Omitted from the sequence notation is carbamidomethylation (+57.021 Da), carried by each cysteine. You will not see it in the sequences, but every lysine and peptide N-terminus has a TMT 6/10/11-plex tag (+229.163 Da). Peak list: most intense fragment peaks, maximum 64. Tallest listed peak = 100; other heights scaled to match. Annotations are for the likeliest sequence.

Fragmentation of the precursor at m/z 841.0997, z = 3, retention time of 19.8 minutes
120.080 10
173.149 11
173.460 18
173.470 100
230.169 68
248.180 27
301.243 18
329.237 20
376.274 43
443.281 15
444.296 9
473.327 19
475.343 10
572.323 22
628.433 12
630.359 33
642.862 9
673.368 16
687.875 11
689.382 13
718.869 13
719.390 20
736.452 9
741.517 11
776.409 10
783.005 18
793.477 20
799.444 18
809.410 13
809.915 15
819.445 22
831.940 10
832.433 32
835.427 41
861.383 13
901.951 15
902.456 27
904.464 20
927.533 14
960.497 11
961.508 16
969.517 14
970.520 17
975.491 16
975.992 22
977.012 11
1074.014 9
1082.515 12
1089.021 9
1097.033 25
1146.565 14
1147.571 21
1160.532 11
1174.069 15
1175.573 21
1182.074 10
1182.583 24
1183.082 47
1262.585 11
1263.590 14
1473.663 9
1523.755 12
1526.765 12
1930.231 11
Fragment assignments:
  120.08 Imm-F
  230.17 cleaved tag
  301.24 a1
  329.24 b1
  376.27 y1
  443.28 b2
  444.30 y5^2
  572.32 b3
  628.43 y3-NH3
  630.36 y8^2
  687.88 y9^2
  719.39 b4
  741.52 y4-NH3
  776.41 b5
  809.41 y12^2
  809.92 y12^2 M+1
  835.43 precursor-NH3^3
  901.95 y14^2
  902.46 y14^2 M+1
  904.46 b6
  975.49 y15^2
  975.99 y15^2 M+1
  1097.03 y17^2
  1147.57 b9
  1262.59 b10
  1263.59 b10 M+1
Possible peptides:
1. VNEFGQGGEDENEELIRK [firm, 99%]
Mods: only the fixed ones
Elemental formula: C102[13C]8H175N27[15N]2O38
Intensity explained: 44%
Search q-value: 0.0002
Protein: Putative cleft lip and palate protein (CTHT_0028230, G0S7I2)
Location: 606-623
Species: Chaetomium thermophilum
Neutral mass: 2520.277 Da
Stretches of unproven order: G7-E9, E11-E13, E14-R17

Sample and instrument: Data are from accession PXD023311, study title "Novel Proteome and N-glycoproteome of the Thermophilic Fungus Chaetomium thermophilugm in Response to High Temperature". Source species: Thermochaetoides thermophila. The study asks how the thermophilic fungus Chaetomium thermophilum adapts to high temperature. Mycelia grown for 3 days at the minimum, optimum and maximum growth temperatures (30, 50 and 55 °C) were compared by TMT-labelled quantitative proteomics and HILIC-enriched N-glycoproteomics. The sample: strain: CGMCC 3.17990; material: mycelium; medium: CCM medium; time: 3 days growth; temperature: 30, 50 and 55 °C mixed in one TMT set; fraction: 3. The proteins were cleaved with trypsin. The instrument was Q Exactive Plus, and the fragmentation method was HCD.